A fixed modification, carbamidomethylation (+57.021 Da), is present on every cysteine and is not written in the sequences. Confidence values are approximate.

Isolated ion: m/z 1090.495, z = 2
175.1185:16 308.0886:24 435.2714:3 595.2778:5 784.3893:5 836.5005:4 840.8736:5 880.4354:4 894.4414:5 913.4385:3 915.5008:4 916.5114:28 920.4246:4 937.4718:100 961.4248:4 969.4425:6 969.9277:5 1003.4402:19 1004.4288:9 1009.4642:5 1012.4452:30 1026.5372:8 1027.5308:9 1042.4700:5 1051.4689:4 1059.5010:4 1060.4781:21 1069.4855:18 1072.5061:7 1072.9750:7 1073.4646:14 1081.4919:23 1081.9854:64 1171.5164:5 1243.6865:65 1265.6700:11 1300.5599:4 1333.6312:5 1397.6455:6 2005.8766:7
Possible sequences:
1. LEQEQREEEEREYQER	0.99
PTMs: none | Formula: C88H138N28O37 | Calculated mass: 2178.9778 Da | Explained intensity: 31% | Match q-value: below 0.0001 | Precursor neutral mass: 2178.975 Da
What each peak is: y1 = 175.12, y4 = 595.28, b6 = 784.39, y12(2+) = 840.87, y6 = 880.44, b7 = 913.44, y14(2+) = 969.44, b15(2+) = 1003.44, y7 = 1009.46, b8 = 1042.47, precursor-H2O(2+) = 1081.49, precursor-NH3(2+) = 1081.99, b9 = 1171.52, b10 = 1300.56, b15 = 2005.88

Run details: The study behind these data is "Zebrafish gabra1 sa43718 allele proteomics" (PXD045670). The sample was sourced from Danio rerio. Conditions of this sample: material: whole brain homogenate. Digestion protease: trypsin. The data come from Q Exactive.